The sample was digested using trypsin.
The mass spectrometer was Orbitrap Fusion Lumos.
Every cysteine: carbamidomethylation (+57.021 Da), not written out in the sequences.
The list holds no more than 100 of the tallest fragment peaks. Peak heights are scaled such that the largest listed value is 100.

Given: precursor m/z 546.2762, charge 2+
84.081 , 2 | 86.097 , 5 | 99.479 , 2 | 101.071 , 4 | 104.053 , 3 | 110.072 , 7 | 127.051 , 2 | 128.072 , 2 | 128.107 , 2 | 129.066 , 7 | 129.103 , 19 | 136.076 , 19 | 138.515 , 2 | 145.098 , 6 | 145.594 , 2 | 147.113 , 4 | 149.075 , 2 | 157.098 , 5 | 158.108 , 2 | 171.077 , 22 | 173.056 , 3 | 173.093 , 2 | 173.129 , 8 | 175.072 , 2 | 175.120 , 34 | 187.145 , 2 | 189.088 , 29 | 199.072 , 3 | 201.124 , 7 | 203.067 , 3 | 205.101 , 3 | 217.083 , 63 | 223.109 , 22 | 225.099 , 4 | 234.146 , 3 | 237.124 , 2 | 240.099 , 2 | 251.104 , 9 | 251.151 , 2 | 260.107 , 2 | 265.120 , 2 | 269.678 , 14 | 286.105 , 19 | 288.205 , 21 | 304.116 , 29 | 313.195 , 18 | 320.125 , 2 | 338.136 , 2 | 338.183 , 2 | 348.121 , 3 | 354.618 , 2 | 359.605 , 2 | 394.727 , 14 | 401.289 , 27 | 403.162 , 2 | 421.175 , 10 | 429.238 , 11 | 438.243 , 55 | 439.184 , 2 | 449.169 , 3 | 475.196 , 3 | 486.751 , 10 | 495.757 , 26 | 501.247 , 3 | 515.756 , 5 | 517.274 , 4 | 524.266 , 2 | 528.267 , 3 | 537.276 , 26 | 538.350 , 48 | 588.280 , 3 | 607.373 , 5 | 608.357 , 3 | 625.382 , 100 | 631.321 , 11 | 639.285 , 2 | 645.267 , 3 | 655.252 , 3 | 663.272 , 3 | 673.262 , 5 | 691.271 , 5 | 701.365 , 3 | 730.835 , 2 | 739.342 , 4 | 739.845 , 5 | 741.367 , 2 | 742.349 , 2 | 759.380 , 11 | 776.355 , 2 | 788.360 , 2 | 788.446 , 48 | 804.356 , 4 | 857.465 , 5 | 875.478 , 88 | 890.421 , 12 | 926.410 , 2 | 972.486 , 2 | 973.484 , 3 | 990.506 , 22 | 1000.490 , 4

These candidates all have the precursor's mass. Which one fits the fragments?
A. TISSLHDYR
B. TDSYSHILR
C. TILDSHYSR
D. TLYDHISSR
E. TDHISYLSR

It's B: TDSYSHILR.

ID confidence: 0.99
Peak identities: {"y5": 625.382, "y7": 875.478, "b2": 217.083, "y7++": 438.243, "y4": 538.350, "y6": 788.446, "y1": 175.120, "a2": 189.088, "b3": 304.116, "y3": 401.289, "p-H2O++": 537.276, "y8++": 495.757, "y8": 990.506, "internal-SY-CO": 223.109, "y2": 288.205, "imm. Y": 136.076, "b3-H2O": 286.105, "y5++": 313.195, "y6++": 394.727, "y4++": 269.678, "y7-H2O++": 429.238, "y8-H2O++": 486.751, "internal-SY": 251.104, "imm. H": 110.072, "y5-H2O": 607.373, "b6": 691.271, "imm. L/I": 86.097, "b6-H2O": 673.262, "y7-H2O": 857.465, "b7": 804.356, "internal-SH": 225.099, "y8-NH3": 973.484, "internal-SYSH": 475.196, "internal-DS": 203.067, "internal-YSHI": 501.247, "b2-H2O": 199.072, "b4-H2O": 449.169, "y5-NH3": 608.357, "internal-HI": 251.151, "internal-DS-CO": 175.072, "internal-SYS-H2O": 320.125, "internal-SHI": 338.183, "internal-SYS": 338.136}
Likely also present: VTMQNLNDR, 2+, precursor 545.77. Ions: b2 201.124, y4 517.274, y5 631.321, y6 759.380, y7 890.421